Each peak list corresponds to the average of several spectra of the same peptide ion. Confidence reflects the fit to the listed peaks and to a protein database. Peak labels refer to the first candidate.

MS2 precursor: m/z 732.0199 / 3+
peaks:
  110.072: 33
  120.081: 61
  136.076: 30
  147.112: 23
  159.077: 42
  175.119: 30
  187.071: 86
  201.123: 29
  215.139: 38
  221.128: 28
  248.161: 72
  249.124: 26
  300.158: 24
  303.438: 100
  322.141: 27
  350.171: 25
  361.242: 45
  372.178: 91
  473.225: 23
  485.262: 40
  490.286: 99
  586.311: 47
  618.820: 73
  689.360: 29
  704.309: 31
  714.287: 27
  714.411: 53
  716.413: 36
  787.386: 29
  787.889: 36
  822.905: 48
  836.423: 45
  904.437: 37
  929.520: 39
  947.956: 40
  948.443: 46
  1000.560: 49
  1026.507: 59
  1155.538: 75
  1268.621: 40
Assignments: 120.08 (immonium F) | 136.08 (immonium Y) | 159.08 (a_2) | 175.12 (y_1) | 187.07 (b_2) | 300.16 (b_3) | 322.14 (int. SYA) | 689.36 (y_6) | 787.39 (y_13^2) | 787.89 (y_13^2+i) | 822.91 (y_14^2) | 836.42 (y_7) | 904.44 (y_15^2) | 947.96 (y_16^2) | 948.44 (y_16^2+i) | 1026.51 (y_8) | 1155.54 (y_9) | 1268.62 (y_10)
Proposed peptide: GEISYAASFIEW[Trp->Kynurenin]FAEEGKR
Est. probability: 0.99
Mods: oxidation to kynurenine on W12
Calculated monoisotopic mass: 2193.0378 Da
Explained intensity: 43%
Backbone bonds with an ion: 11 of 18
Protein match: Succinate-semialdehyde dehydrogenase [NADP(+)] GabD (gabD, P25526)
Taxon: Escherichia coli
Order taken from the database: G1-E2, A7-F9, A14-K18

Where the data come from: Sample source (organism): Escherichia coli. Precursors were fragmented using HCD.